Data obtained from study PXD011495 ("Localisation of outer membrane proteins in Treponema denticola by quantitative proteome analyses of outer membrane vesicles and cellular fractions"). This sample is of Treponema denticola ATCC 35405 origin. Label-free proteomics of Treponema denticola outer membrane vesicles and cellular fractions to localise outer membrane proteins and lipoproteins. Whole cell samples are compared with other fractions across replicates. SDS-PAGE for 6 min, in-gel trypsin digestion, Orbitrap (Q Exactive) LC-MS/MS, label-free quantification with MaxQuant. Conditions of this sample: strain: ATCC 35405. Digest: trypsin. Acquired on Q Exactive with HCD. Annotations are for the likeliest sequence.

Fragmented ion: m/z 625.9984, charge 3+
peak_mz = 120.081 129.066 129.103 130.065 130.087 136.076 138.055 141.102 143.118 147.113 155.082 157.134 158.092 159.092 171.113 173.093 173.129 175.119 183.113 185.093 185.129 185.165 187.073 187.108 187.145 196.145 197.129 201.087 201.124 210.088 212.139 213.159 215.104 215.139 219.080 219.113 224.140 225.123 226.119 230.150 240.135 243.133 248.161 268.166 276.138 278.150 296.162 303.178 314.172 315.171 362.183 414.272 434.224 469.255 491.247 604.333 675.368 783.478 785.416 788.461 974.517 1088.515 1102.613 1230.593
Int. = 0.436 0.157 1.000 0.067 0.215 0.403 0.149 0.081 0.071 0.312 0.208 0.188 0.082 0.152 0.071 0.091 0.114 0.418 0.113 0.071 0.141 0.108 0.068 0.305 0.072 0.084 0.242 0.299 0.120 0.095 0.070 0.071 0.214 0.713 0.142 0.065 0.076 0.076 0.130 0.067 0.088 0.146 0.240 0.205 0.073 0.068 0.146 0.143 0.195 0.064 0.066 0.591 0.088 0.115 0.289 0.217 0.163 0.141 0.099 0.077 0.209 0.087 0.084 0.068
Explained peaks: 147.11: y1 +K, 248.16: y2 +T, 434.22: y4 +GE, 491.25: y5 +G, 604.33: y6 +L, 675.37: y7 +A, 788.46: y8 +L, 974.52: y10 +GE, 1102.61: y11 +K, 243.13: b2 +EI, 314.17: b3 +A, 129.10: y1-H2O, 130.09: y1-NH3, 230.15: y2-H2O, 225.12: b2-H2O, 296.16: b3-H2O, 215.14: a2
Peptide: EIAELAM(+15.99)KGELALGGETK (confident, 99%)
Modifications: oxidation on M7; Molecular formula: C80H138N20O29S; Calculated monoisotopic mass: 1874.9659 Da; Mass error: +4.0 ppm; Matched intensity: 38%; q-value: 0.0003; From protein: Adenylate cyclase, putative (TDE_1986, Q73L79); Protein positions: 381-398; Species: Treponema denticola; Measured neutral mass: 1874.973 Da; Stretches of unproven order: E1-I2, E4-M7, G9-E10, G15-E16